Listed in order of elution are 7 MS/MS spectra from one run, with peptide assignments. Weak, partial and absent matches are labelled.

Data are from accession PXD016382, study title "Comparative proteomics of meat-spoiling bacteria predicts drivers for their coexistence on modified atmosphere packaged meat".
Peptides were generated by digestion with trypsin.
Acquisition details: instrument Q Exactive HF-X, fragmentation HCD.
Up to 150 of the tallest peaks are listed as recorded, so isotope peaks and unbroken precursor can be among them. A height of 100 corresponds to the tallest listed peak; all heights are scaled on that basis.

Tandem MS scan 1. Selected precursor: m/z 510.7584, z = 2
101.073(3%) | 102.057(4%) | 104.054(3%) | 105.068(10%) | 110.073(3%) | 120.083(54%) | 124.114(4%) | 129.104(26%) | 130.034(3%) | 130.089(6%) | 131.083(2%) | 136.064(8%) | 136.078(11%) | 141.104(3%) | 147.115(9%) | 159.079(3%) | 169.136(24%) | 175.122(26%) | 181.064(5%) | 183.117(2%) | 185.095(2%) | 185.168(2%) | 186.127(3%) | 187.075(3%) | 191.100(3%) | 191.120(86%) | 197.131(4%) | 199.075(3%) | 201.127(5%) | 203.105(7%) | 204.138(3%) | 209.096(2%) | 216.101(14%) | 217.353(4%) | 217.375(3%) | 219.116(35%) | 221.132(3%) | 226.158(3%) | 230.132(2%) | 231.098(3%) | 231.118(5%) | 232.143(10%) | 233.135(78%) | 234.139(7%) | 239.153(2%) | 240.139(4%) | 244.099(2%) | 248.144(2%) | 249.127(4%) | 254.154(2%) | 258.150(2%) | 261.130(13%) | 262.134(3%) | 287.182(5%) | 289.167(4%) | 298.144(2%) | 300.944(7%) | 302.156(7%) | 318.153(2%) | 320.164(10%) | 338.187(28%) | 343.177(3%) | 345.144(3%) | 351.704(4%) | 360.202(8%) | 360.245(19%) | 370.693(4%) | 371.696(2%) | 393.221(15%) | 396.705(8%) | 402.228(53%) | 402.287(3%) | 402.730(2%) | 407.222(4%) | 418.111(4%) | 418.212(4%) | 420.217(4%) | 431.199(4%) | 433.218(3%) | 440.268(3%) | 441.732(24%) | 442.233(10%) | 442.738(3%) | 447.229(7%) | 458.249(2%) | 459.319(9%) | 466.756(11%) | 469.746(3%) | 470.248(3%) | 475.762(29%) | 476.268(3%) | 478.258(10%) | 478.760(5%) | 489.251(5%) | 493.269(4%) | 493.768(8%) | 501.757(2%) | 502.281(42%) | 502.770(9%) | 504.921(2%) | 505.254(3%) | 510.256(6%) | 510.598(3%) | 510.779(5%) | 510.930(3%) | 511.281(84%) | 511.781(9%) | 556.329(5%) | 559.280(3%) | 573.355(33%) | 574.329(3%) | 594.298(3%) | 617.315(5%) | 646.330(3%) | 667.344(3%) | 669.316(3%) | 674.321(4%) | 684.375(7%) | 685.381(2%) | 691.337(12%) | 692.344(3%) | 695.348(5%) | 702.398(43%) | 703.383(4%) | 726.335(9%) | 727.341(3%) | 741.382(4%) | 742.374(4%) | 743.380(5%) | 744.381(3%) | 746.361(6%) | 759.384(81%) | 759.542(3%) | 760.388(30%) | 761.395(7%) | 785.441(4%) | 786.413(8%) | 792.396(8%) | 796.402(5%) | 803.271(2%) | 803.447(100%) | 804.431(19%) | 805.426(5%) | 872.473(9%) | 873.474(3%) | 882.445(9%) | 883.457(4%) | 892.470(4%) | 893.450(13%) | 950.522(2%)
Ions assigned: 175.12: y1+ | 232.14: y2+ | 360.20: y3+ | 759.38: y7+ | 872.47: y8+ | 261.13: b2+ | 318.15: b3+ | 343.18: y3-NH3+ | 197.13: b2-CH4SO+ | 254.15: b3-CH4SO+ | 233.14: a2+ | 478.26: p-CH4SO++ | 510.26: p++ | 101.07: Imm-Q | 102.06: Imm-E | 104.05: Imm-M | 234.14: a2+ 13C | 262.13: b2+ 13C | 478.76: p-CH4SO++ 13C | 760.39: y7+ 13C | 761.40: y7+ 13C2 | 873.47: y8+ 13C
Assignment: M[Oxidation]IGENVQGR picked at isotope +1
Confidence: low
Runners-up: -

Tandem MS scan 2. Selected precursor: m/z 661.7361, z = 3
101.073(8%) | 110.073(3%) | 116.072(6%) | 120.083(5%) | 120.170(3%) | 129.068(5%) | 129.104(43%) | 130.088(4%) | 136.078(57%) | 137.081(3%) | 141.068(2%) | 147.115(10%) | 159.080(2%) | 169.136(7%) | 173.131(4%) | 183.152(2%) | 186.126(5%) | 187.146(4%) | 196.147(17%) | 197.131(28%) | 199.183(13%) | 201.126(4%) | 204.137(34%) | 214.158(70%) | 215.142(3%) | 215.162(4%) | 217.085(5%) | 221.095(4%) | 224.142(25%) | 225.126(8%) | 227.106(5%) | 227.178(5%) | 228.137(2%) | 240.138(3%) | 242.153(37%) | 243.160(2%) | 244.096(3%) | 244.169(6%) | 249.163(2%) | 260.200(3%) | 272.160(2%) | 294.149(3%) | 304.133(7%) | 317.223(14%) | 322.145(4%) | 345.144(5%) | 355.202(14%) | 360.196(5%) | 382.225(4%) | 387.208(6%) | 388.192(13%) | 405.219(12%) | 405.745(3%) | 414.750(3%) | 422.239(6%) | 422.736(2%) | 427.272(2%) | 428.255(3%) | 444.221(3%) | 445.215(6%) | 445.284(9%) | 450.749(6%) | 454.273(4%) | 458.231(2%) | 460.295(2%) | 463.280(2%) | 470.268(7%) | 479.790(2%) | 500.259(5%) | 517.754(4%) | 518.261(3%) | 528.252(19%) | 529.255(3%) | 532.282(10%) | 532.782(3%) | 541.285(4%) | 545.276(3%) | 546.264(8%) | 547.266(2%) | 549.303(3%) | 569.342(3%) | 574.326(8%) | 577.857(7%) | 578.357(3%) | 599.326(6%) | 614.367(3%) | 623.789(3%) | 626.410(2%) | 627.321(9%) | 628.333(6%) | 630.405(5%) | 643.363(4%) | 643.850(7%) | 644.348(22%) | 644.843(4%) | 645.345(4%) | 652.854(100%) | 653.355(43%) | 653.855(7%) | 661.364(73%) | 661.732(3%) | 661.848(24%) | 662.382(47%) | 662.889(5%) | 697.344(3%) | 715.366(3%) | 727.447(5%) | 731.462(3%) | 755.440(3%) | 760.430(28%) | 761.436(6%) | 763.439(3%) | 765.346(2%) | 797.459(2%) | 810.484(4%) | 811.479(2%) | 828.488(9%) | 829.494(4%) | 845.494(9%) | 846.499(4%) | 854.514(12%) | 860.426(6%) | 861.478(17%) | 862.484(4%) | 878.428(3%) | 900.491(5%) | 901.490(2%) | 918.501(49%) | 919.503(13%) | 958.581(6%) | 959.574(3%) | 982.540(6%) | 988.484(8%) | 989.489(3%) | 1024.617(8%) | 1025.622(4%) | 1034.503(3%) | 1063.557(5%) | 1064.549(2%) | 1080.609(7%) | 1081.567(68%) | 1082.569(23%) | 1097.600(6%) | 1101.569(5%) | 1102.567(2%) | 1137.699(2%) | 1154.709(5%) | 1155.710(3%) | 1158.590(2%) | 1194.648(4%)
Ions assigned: 147.12: y1+ | 460.30: y4+ | 630.41: y6+ | 845.49: y8+ | 958.58: y9+ | 479.79: y9++ | 1154.71: y11+ | 577.86: y11++ | 614.37: b6+ | 727.45: b7+ | 828.49: b8+ | 414.75: b8++ | 463.28: b9++ | 1024.62: b10+ | 1137.70: b11+ | 129.10: y1-H2O+ | 130.09: y1-NH3+ | 569.34: y11-NH3++ | 755.44: y15-NH3++ | 810.48: b8-H2O+ | 405.75: b8-H2O++ | 454.27: b9-H2O++ | 578.36: y11++ 13C | 829.49: b8+ 13C | 846.50: y8+ 13C | 1025.62: b10+ 13C | 1155.71: y11+ 13C
Assignment: KVVETGITPVINTGIANKK picked at isotope +1
Confidence: medium
Runners-up: -

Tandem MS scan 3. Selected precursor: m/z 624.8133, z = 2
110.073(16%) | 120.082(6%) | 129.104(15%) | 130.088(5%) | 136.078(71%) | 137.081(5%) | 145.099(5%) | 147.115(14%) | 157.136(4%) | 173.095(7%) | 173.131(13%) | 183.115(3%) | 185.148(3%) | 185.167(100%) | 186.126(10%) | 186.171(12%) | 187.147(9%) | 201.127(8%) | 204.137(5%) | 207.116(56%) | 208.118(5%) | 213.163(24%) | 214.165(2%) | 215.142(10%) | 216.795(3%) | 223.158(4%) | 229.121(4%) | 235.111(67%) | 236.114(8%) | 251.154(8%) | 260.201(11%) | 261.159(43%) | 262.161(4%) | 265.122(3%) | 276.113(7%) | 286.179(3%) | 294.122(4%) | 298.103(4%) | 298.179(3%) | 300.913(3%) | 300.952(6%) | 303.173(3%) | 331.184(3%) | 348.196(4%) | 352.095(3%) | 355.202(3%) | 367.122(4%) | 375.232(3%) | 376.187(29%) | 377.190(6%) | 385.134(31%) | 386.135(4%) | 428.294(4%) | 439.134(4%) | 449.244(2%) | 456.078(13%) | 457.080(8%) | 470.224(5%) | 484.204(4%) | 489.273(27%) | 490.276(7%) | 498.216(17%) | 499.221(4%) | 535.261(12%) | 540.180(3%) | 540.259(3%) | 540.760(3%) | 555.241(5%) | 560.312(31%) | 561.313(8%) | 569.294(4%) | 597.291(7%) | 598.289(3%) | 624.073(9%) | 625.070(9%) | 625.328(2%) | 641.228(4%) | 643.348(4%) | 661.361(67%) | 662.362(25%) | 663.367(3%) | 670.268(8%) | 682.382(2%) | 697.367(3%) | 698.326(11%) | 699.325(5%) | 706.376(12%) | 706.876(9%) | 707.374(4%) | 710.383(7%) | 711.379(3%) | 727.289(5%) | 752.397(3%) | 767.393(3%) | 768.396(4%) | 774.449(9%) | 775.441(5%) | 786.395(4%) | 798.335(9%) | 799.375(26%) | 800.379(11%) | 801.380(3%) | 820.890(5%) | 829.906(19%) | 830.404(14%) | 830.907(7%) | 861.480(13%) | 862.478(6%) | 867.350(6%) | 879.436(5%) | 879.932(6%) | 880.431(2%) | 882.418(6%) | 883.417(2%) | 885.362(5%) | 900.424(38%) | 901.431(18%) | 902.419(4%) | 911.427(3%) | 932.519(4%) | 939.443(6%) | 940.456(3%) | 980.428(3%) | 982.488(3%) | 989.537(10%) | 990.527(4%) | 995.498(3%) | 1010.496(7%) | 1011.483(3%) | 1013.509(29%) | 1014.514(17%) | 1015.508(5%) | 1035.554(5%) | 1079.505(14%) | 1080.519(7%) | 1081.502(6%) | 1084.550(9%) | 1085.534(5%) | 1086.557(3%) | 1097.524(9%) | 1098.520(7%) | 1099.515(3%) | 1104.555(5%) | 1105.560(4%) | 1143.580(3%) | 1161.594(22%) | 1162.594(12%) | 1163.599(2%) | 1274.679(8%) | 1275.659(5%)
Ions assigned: 147.12: y1+ | 260.20: y2+ | 375.23: y3+ | 535.26: y4+ | 698.33: y5+ | 799.38: y6+ | 900.42: y7+ | 1013.51: y8+ | 1084.55: y9+ | 235.11: b2+ | 348.20: b3+ | 449.24: b4+ | 129.10: y1-H2O+ | 130.09: y1-NH3+ | 882.42: y7-H2O+ | 995.50: y8-H2O+ | 207.12: a2+ | 286.18: internal ALT | 439.13: internal YC[Carbamidomethyl]D | 540.18: internal TYC[Carbamidomethyl]D | 136.08: Imm-Y | 137.08: Imm-Y 13C | 208.12: a2+ 13C | 236.11: b2+ 13C | 699.33: y5+ 13C | 800.38: y6+ 13C | 801.38: y6+ 13C2 | 883.42: y7-H2O+ 13C | 901.43: y7+ 13C | 1014.51: y8+ 13C
Assignment: YALTTYC[Carbamidomethyl]DLK picked at isotope +1
Confidence: high
Runners-up: -
Bonds covered: 9 of 9
Species: Carnobacterium maltaromaticum

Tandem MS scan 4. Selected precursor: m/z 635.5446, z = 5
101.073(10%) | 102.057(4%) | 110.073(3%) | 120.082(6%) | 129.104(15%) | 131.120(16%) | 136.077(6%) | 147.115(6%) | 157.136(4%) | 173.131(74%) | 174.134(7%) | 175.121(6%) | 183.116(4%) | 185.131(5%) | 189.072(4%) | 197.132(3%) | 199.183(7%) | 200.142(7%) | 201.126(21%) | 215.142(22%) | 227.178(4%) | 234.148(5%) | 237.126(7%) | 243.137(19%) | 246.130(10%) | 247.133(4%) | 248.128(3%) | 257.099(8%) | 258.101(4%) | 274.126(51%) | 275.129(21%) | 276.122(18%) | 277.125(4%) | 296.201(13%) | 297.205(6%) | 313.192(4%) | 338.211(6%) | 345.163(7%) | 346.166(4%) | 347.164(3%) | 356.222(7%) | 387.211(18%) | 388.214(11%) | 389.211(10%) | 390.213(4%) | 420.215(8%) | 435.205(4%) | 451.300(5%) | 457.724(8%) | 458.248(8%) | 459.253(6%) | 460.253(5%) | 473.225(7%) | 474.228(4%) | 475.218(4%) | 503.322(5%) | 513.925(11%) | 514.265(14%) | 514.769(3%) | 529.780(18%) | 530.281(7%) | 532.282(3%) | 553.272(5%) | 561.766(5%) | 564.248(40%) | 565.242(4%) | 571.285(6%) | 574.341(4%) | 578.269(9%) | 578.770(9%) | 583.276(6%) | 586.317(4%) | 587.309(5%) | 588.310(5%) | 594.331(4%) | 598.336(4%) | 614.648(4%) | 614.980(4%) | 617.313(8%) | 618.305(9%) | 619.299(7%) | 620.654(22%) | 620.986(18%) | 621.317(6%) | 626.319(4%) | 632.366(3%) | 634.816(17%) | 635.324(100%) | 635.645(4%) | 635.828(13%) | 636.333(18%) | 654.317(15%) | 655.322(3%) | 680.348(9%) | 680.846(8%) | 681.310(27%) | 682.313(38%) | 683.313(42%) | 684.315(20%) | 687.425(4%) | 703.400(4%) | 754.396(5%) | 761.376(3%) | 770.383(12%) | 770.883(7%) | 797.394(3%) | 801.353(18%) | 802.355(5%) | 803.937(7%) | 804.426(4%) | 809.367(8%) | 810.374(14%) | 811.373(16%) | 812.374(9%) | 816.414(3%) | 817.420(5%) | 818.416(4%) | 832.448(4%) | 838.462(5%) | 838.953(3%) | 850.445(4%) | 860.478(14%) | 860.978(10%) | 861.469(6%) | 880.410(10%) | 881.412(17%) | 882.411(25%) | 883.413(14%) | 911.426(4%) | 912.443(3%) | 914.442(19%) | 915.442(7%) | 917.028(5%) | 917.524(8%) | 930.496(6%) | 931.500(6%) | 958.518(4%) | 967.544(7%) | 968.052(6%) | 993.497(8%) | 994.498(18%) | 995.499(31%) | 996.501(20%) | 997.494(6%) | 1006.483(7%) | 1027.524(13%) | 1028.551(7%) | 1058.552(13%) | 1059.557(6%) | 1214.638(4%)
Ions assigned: 147.12: y1+ | 503.32: y4+ | 632.37: y5+ | 703.40: y6+ | 832.45: y7+ | 1058.55: y9+ | 529.78: y9++ | 1214.64: y11+ | 754.40: y14++ | 803.94: y15++ | 860.48: y16++ | 917.03: y17++ | 967.54: y18++ | 201.13: b2+ | 930.50: b17++ | 620.65: b17+++ | 129.10: y1-H2O+ | 183.12: b2-H2O+ | 850.45: b8-H2O+ | 173.13: a2+ | 101.07: Imm-Q | 102.06: Imm-E | 110.07: Imm-H | 174.13: a2+ 13C | 530.28: y9++ 13C | 620.99: b17+++ 13C | 621.32: b17+++ 13C2 | 860.98: y16++ 13C | 917.52: y17++ 13C | 968.05: y18++ 13C | 1059.56: y9+ 13C
Assignment: TVEGLRDPENQTIIVGHVGVPEEAEEVKK picked at isotope +1
Confidence: fairly high
Runners-up: -
Bonds covered: 14 of 28
Species: Carnobacterium maltaromaticum

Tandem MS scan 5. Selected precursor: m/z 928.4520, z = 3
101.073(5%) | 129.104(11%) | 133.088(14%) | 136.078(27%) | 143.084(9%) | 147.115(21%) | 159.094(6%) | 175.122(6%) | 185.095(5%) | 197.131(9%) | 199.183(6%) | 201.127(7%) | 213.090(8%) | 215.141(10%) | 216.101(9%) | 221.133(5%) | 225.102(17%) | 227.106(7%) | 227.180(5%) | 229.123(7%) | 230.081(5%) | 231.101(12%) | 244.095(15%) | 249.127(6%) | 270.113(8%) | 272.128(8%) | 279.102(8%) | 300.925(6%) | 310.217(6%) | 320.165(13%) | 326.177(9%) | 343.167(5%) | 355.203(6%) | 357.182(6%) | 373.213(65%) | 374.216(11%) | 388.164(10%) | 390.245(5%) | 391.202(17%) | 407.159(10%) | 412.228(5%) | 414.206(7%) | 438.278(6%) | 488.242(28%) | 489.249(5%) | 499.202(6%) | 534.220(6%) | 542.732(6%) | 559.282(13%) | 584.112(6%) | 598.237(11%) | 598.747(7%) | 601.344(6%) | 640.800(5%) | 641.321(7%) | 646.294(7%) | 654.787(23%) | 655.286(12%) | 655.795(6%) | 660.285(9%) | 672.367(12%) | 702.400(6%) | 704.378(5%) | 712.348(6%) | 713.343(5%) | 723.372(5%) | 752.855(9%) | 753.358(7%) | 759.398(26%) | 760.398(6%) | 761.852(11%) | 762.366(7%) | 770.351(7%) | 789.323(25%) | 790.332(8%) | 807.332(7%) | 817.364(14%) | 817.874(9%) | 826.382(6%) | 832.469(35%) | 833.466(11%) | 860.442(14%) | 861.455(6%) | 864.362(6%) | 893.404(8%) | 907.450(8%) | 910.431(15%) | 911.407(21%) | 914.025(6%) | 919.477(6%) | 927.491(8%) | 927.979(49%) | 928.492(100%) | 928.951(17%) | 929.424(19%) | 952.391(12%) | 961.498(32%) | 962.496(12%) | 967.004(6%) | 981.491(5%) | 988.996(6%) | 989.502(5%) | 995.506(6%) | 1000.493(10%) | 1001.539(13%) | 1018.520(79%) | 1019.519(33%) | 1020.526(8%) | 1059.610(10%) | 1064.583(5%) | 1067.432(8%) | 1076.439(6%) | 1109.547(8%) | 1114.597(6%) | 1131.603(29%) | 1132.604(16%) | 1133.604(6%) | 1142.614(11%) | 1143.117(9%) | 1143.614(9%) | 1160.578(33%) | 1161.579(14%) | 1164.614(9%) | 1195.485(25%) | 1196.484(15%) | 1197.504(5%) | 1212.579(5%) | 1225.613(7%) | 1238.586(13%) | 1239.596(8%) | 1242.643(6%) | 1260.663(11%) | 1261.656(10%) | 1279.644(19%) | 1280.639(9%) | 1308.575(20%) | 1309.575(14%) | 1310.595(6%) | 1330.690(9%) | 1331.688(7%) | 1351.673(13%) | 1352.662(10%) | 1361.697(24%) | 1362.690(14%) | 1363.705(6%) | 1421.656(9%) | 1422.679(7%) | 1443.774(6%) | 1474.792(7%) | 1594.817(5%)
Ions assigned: 147.12: y1+ | 373.21: y3+ | 488.24: y4+ | 559.28: y5+ | 672.37: y6+ | 759.40: y7+ | 860.44: y8+ | 961.50: y9+ | 1018.52: y10+ | 1131.60: y11+ | 1260.66: y12+ | 1361.70: y13+ | 1474.79: y14+ | 1279.64: y23++ | 225.10: b2+ | 388.16: b3+ | 660.29: b6+ | 789.32: b7+ | 952.39: b8+ | 1067.43: b9+ | 534.22: b9++ | 1195.49: b10+ | 598.24: b10++ | 1308.58: b11+ | 654.79: b11++ | 1421.66: b12+ | 761.85: b13++ | 826.38: b14++ | 129.10: y1-H2O+ | 355.20: y3-H2O+ | 1000.49: y10-H2O+ | 1242.64: y12-H2O+ | 989.00: y18-NH3++ | 752.86: b13-H2O++ | 817.36: b14-H2O++ | 185.10: internal DP-CO | 197.13: internal LT-H2O | 199.18: internal LL-CO | 201.13: internal SL | 213.09: internal DP | 215.14: internal LT | 216.10: internal DQ-CO | 227.11: internal PE | 227.18: internal LL | 231.10: internal TE | 244.10: internal DQ | 279.10: internal YD | 357.18: internal DQL | 407.16: internal YDQ | 101.07: Imm-Q | 136.08: Imm-Y | 374.22: y3+ 13C | 489.25: y4+ 13C | 655.29: b11++ 13C | 753.36: b13-H2O++ 13C | 760.40: y7+ 13C | 790.33: b7+ 13C | 962.50: y9+ 13C | 989.50: y18-NH3++ 13C | 1019.52: y10+ 13C | 1020.53: y10+ 13C2 | 1132.60: y11+ 13C | 1133.60: y11+ 13C2 | 1196.48: b10+ 13C | 1261.66: y12+ 13C | 1309.58: b11+ 13C | 1362.69: y13+ 13C
Assignment: SHYSNAEYDQLLTEIGTTSLADPEK picked at isotope +1
Confidence: high
Runners-up: -
Bonds covered: 20 of 24
Species: Carnobacterium maltaromaticum

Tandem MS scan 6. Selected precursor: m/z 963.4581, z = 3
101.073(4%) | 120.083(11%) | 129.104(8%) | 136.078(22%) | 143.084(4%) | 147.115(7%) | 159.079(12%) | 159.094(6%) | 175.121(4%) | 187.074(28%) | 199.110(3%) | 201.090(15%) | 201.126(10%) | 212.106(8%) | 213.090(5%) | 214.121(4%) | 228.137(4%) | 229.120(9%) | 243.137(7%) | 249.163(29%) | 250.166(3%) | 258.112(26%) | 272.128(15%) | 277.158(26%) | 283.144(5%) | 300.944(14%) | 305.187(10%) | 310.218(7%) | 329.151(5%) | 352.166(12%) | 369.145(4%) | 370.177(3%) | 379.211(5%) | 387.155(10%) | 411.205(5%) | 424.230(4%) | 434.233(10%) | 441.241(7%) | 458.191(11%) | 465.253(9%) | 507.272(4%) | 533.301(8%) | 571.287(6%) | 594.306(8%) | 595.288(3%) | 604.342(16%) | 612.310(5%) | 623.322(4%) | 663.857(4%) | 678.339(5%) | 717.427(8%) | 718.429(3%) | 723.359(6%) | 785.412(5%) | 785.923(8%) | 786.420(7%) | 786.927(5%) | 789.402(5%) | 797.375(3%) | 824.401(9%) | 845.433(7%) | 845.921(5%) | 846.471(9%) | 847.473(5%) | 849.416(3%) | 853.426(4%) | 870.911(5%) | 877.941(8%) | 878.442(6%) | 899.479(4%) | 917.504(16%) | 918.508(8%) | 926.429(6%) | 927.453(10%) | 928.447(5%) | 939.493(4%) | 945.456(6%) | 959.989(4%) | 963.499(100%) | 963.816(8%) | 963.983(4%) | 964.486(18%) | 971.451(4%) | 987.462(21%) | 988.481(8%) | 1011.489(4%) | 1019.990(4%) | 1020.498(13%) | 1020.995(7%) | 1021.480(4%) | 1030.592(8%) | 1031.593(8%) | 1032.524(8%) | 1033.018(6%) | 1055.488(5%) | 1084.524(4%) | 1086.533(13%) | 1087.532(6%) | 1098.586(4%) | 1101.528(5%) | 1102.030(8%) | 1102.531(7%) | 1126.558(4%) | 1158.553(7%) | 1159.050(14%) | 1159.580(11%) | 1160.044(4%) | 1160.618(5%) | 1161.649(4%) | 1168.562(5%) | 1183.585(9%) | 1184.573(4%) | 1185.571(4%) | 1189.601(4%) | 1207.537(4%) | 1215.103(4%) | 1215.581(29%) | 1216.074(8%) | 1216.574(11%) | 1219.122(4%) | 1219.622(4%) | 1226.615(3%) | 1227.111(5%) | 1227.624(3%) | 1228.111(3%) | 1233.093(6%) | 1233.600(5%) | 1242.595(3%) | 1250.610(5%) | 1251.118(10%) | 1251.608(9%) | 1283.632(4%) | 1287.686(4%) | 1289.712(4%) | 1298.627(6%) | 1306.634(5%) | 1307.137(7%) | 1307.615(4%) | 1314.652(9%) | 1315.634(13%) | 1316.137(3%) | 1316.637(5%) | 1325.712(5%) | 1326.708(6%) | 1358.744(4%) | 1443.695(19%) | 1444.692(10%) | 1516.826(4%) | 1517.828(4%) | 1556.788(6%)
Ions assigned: 175.12: y1+ | 678.34: y5+ | 926.43: y7+ | 1055.49: y8+ | 1168.56: y9+ | 1315.63: y10+ | 1019.99: y16++ | 1101.53: y17++ | 1158.55: y18++ | 1215.10: y19++ | 1250.61: y20++ | 187.07: b2+ | 258.11: b3+ | 387.16: b4+ | 458.19: b5+ | 571.29: b6+ | 797.38: y13-NH3++ | 1011.49: y16-NH3++ | 1306.63: y21-NH3++ | 369.15: b4-H2O+ | 159.08: a2+ | 101.07: Imm-Q | 120.08: Imm-F | 136.08: Imm-Y | 159.09: Imm-W | 1020.50: y16++ 13C | 1021.00: y16++ 13C2 | 1102.03: y17++ 13C | 1102.53: y17++ 13C2 | 1159.05: y18++ 13C | 1251.12: y20++ 13C | 1307.14: y21-NH3++ 13C | 1316.64: y10+ 13C
Assignment: DAAEALNYWIEGHTFLETM[Oxidation]NQFNR picked at isotope +2
Confidence: medium
Runners-up: DAAEALN[Deamidated]YWIEGHTFLETM[Oxidation]NQFNR picked at isotope +1 - very low
Deamidation and a 13C precursor both add about 1 Da.
Species: Carnobacterium maltaromaticum

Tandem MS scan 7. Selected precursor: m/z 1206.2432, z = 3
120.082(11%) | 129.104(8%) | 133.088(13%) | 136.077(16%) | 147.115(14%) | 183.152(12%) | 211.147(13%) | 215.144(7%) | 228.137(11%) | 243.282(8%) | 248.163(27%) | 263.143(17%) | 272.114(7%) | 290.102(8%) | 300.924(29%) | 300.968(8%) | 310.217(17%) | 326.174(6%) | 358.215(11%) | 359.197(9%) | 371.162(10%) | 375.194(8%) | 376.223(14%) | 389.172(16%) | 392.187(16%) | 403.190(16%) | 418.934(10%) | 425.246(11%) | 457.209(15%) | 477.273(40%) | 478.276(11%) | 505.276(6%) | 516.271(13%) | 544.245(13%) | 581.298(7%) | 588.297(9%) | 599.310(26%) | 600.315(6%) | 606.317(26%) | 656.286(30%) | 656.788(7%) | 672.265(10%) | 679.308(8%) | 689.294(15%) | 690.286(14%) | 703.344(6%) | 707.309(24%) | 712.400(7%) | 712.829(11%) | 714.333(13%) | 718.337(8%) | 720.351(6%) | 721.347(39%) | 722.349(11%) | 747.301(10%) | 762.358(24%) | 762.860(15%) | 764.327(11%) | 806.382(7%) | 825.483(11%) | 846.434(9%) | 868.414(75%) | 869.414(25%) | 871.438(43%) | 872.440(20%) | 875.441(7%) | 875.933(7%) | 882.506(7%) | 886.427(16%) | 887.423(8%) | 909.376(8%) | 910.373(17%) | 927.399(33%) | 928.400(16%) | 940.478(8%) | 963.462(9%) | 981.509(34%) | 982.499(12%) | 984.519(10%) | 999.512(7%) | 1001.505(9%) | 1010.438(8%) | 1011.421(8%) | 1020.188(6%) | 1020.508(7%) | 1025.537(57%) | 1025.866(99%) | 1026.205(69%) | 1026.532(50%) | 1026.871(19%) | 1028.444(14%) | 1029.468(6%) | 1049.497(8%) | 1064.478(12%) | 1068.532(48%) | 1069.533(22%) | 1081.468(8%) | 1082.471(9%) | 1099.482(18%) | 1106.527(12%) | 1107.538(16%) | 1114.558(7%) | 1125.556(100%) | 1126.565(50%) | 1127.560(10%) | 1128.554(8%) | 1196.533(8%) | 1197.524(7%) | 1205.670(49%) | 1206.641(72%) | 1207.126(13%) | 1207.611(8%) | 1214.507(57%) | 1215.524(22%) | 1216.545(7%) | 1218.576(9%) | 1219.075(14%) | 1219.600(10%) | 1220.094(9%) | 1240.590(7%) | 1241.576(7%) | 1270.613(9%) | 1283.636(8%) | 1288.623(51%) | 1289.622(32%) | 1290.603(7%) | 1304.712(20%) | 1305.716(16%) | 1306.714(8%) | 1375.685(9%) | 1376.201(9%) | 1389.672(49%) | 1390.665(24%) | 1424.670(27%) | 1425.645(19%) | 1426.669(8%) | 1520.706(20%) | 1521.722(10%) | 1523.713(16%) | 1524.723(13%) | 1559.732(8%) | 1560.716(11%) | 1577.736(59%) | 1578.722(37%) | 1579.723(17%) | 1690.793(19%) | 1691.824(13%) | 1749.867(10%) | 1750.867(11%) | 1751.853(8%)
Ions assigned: 147.12: y1+ | 248.16: y2+ | 376.22: y3+ | 477.27: y4+ | 606.32: y5+ | 721.35: y6+ | 868.41: y7+ | 981.51: y8+ | 1068.53: y9+ | 1125.56: y10+ | 1288.62: y11+ | 1389.67: y12+ | 1520.71: y13+ | 1577.74: y14+ | 457.21: b5+ | 544.25: b6+ | 707.31: b7+ | 764.33: b8+ | 927.40: b9+ | 1028.44: b10+ | 1099.48: b11+ | 1214.51: b12+ | 1523.71: b15+ | 129.10: y1-H2O+ | 358.22: y3-H2O+ | 359.20: y3-NH3+ | 1107.54: y10-H2O+ | 1270.61: y11-H2O+ | 1559.73: y14-H2O+ | 1560.72: y14-NH3+ | 689.29: b7-H2O+ | 690.29: b7-NH3+ | 747.30: b8-NH3+ | 909.38: b9-H2O+ | 910.37: b9-NH3+ | 1010.44: b10-H2O+ | 1011.42: b10-NH3+ | 1081.47: b11-H2O+ | 679.31: a7+ | 183.15: internal PI-CO | 211.15: internal PI | 290.10: internal SSD | 310.22: internal PIV | 326.17: internal DPI | 389.17: internal VSSD | 403.19: internal SSDI | 425.25: internal DPIV | 599.31: internal PIVSSD | 120.08: Imm-F | 136.08: Imm-Y | 478.28: y4+ 13C | 600.32: internal PIVSSD 13C | 722.35: y6+ 13C | 869.41: y7+ 13C | 928.40: b9+ 13C | 1069.53: y9+ 13C | 1082.47: b11-H2O+ 13C | 1126.57: y10+ 13C | 1127.56: y10+ 13C2 | 1128.55: y10+ 13C3 | 1289.62: y11+ 13C | 1390.67: y12+ 13C | 1521.72: y13+ 13C | 1524.72: b15+ 13C
Assignment: AAANESYGYTADPIVSSDIIGMTYGSLFDETQTK picked at isotope +1
Confidence: high
Runners-up: -
Bonds covered: 23 of 33
Species: Carnobacterium maltaromaticum